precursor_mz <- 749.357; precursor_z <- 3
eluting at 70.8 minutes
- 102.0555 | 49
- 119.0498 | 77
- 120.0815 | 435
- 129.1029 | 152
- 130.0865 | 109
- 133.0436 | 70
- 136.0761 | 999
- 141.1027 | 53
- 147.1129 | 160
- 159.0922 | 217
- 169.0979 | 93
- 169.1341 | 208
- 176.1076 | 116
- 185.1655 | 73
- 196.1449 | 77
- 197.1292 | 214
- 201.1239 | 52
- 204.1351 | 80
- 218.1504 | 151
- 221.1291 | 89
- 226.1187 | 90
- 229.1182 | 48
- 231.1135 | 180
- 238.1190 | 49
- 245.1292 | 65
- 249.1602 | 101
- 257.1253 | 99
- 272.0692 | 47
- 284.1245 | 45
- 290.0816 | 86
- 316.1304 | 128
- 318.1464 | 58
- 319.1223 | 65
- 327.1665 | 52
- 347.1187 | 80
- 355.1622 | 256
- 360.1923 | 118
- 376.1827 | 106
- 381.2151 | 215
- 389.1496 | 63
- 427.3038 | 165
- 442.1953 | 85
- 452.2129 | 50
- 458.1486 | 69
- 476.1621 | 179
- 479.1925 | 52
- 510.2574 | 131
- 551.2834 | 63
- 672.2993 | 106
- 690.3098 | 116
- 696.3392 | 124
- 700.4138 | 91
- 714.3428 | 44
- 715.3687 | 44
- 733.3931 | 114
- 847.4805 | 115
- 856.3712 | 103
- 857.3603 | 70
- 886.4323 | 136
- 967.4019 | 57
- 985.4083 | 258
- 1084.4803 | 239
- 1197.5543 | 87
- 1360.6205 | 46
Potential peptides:
  FTSPAGEPVYLVEC(+57.02)WEYAK (99%)
PTMs: carbamidomethylation on C14
Formula: C105H148N22O31S
Explained intensity: 80%
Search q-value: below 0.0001
Observed mass: 2245.049 Da
Order taken from the database: F1-E7, P8-V9
Peak labels: 136.0761: imm. Y, 120.0815: imm. F, 985.4083: y7, 355.1622: PAGE internal, 1084.4803: y8, 159.0922: imm. W, 381.2151: y3, 197.1292: PV internal, 169.1341: PV-CO internal, 231.1135: b2-H2O, 476.1621: EC(+57.02)W internal, 147.1129: y1, 129.1029: y1-H2O, 218.1504: y2, 886.4323: b9, 510.2574: y4, 316.1304: WE internal, 696.3392: y5, 360.1923: PVY internal, 690.3098: b7, 130.0865: y1-NH3, 672.2993: b7-H2O, 856.3712: y6, 169.0979: PA internal, 226.1187: PAG internal, 221.1291: a2, 1197.5543: y9, 290.0816: EC(+57.02) internal, 347.1187: C(+57.02)W internal, 133.0436: imm. C(cam), 458.1486: EC(+57.02)W-H2O internal, 319.1223: C(+57.02)W-CO internal, 551.2834: PAGEPV internal, 389.1496: VEC(+57.02) internal, 318.1464: b3-H2O, 967.4019: y7-H2O, 141.1027: PA-CO internal, 201.1239: y2-NH3, 479.1925: WEY internal, 452.2129: PAGEP internal, 102.0555: imm. E, 229.1182: VE internal, 272.0692: EC(+57.02)-H2O internal, 1360.6205: y10, 284.1245: GEP internal

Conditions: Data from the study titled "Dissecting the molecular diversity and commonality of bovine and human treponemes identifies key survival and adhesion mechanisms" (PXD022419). Sample conditions: material: cell pellet. The proteins underwent trypsin digestion. Data were collected on Q Exactive.